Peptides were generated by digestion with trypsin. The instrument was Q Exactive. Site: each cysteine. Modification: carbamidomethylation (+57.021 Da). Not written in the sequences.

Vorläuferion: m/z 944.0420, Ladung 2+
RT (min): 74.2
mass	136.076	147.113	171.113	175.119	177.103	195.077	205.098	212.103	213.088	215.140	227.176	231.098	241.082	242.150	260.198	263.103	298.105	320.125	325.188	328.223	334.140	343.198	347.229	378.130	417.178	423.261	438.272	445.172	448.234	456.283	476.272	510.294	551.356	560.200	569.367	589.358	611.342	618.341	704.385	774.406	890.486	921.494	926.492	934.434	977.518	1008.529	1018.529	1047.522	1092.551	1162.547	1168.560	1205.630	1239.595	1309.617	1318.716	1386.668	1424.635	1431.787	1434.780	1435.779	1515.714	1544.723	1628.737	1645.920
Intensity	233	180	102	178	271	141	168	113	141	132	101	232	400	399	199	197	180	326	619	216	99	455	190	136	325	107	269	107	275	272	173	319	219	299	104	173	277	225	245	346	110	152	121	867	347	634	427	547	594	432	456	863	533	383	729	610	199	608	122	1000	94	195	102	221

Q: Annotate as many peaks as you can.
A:
147.113	y1
260.198	y2
347.229	y3
476.272	y4
589.358	y5
704.385	y6
890.486	y8
977.518	y9
1092.551	y10
1205.630	y11
1318.716	y12
1431.787	y13
1645.920	y15
242.150	b2
343.198	b3
456.283	b4
569.367	b5
325.188	b3-H2O
438.272	b4-H2O
551.356	b5-H2O
328.223	internal TII

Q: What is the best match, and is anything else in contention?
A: IQTIIILDSSVDLESLK (firm, 99%)
Likely also present: EEGFDFDICYTSYLK, charge 2, m/z 943.91; its peaks: y3 423.261, y4 510.294, y5 611.342, y6 774.406, y7 934.434, y8 1047.522, y9 1162.547, y10 1309.617, y11 1424.635, y13 1628.737